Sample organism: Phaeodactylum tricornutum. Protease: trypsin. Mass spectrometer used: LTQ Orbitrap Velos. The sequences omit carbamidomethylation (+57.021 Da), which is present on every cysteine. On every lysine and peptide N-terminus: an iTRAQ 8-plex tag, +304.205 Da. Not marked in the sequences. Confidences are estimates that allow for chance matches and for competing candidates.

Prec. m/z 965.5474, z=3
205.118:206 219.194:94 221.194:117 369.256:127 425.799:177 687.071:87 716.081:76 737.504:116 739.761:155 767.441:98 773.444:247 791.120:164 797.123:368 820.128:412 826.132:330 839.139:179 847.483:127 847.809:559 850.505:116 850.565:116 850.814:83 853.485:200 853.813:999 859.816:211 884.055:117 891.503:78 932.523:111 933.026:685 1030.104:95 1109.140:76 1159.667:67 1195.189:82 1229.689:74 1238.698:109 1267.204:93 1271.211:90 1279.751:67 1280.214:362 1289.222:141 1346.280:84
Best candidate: KLPSNWKYESATASTIVS (prob. 99%)
Modifications: only the fixed ones | Molecular formula: C110[13C]21H212N31[15N]3O38 | Matched intensity: 23% | Observed mass: 2893.620 Da | Residues whose order the peaks leave open: P3-K7, Y8-E9, S10-A11, V17-S18
Matched peaks:
m/z 205.118: y2
m/z 369.256: b1^2+
m/z 425.799: b2^2+
m/z 737.504: b1
m/z 884.055: b7^2+
m/z 1030.104: b9^2+
m/z 1109.140: b11^2+
m/z 1159.667: b12^2+
m/z 1195.189: b13^2+
m/z 1229.689: b14-H2O^2+
m/z 1238.698: b14^2+
m/z 1280.214: b15-H2O^2+
m/z 1289.222: b15^2+